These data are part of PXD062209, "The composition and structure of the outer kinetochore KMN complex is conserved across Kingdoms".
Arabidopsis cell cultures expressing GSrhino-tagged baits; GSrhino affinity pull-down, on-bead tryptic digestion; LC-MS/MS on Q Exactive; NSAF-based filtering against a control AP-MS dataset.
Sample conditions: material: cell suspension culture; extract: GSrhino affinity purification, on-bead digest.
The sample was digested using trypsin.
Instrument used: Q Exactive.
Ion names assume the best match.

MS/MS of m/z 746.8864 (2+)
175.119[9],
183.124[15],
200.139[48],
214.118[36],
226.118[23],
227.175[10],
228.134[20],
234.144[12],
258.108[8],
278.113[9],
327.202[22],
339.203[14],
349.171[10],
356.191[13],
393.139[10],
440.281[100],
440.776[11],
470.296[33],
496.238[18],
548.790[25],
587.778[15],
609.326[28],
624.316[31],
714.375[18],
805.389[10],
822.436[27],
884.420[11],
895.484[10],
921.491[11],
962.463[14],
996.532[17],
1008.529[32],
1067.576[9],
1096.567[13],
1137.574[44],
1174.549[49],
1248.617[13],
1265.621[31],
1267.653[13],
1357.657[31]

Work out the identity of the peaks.
200.139  a2
228.134  b2
234.144  y2
327.202  int. NVL
349.171  y3
356.191  b3
496.238  y4
609.326  y5
624.316  y11-H2O^2+
822.436  y7
921.491  y8
1008.529  y9
1137.574  y10
1248.617  y11-NH3
1265.621  y11

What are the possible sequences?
{"NLQESVNVLFDSK": "very high"}

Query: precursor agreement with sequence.
A theoretical m/z of 746.8857 puts the error at +0.9 ppm.

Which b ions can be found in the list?
b2 and b3.

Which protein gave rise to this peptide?
DNA-directed RNA polymerase I subunit 1 (NRPA1, Q9SVY0), residues 401 to 413; the same sequence is also encoded elsewhere (other genes: 3).

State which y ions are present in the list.
y2, y3, y4, y5, y7, y8, y9, y10 and y11.